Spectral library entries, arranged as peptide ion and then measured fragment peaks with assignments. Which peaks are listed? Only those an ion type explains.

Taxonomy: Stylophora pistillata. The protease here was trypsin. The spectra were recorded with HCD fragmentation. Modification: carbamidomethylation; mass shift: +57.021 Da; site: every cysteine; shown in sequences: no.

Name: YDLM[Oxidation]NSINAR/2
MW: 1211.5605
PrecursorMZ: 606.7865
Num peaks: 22
136.075 100 imm. Y
175.119 19 y1
246.155 10 y2
251.103 21 a2
279.097 50 b2
360.199 26 y3
379.201 5 y7-CH4SO++
392.181 14 b3
411.199 12 y7++
435.744 14 y8-CH4SO++
467.743 5 y8++
473.282 25 y4
560.314 35 y5
574.785 9 precursor-CH4SO++
657.333 10 y6-NH3
674.356 96 y6
757.393 38 y7-CH4SO
821.392 47 y7
870.477 21 y8-CH4SO
934.484 17 y8
985.500 13 y9-CH4SO
1049.502 19 y9
How sure: 99%

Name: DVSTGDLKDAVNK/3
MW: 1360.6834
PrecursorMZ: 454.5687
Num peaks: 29
129.102 22 y1-H2O
130.086 5 y1-NH3
147.113 8 y1
161.092 8 internal ST-CO
171.076 2 internal ST-H2O
187.108 100 a2
189.087 9 internal ST
215.102 12 b2
244.129 5 y2-NH3
261.155 13 y2
274.103 2 internal TGD
286.139 1 internal GDL
361.135 5 internal STGD
394.238 6 y7++
414.231 3 y4-NH3
431.258 4 y4
451.753 1 y8++
480.261 10 y9++
529.261 1 y5-NH3
530.787 7 y10++
546.288 8 y5
565.296 4 y11-H2O++
565.785 1 y11-NH3++
574.301 42 y11++
674.385 7 y6
787.466 5 y7
902.491 1 y8
942.489 1 y9-NH3
959.513 8 y9
How sure: 99%

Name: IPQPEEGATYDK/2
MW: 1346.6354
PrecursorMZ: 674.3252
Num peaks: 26
129.102 22 y1-H2O
130.086 7 y1-NH3
136.076 11 imm. Y
147.112 11 y1
183.149 10 a2
211.144 11 b2
258.110 2 internal EGA
262.140 8 y2
321.193 7 b3-H2O
339.202 7 b3
425.202 4 y3
505.229 5 y9++
526.249 7 y4
560.251 13 y10-H2O++
609.268 8 y11-NH3++
617.783 22 y11++
654.310 10 y6
665.323 5 precursor-H2O++
783.355 8 y7
912.395 5 y8
991.427 6 y9-H2O
1009.446 100 y9
1119.503 4 y10-H2O
1120.480 12 y10-NH3
1201.547 3 b11
1234.559 4 y11
How sure: 99%

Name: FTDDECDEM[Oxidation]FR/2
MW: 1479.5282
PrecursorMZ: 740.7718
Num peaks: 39
120.081 100 imm. F
175.119 29 y1
189.086 2 internal TD-CO
217.081 9 internal TD
221.128 77 a2
231.061 7 internal DD
245.075 6 internal DE
249.123 33 b2
314.098 2 internal TDD-H2O
322.187 15 y2
332.109 12 internal TDD
342.094 4 internal DDE-H2O
346.139 11 b3-H2O
360.103 7 internal DDE
364.151 7 b3
405.106 3 internal DEC
405.226 5 y3-CH4SO
437.167 2 y6++
469.223 13 y3
479.176 10 b4
534.269 10 y4-CH4SO
590.209 2 b5-H2O
598.263 20 y4
649.295 11 y5-CH4SO
713.291 28 y5
809.325 30 y6-CH4SO
873.323 48 y6
938.371 19 y7-CH4SO
984.346 7 y7-H2O
1002.363 26 y7
1053.394 25 y8-CH4SO
1099.386 2 y8-H2O
1117.391 31 y8
1168.420 55 y9-CH4SO
1214.405 6 y9-H2O
1232.417 57 y9
1269.464 12 y10-CH4SO
1315.450 3 y10-H2O
1333.469 12 y10
How sure: 99%

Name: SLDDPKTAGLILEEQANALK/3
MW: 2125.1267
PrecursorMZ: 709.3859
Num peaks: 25
129.102 100 y1-H2O
130.086 27 y1-NH3
147.113 50 y1
173.128 63 a2
183.112 10 b2-H2O
201.123 61 b2
230.113 10 internal TAG
242.148 10 internal AGL
260.197 19 y2
331.233 9 y3
445.277 8 y4
499.761 8 b10++
516.311 25 y5
627.341 9 y6-NH3
644.369 23 y6
755.399 10 y7-H2O
756.378 9 y7-NH3
773.417 63 y7
884.442 20 y8-H2O
885.438 34 b9
902.456 74 y8
980.500 26 b10-H2O
998.513 93 b10
1015.536 49 y9
1111.602 40 b11
How sure: 99%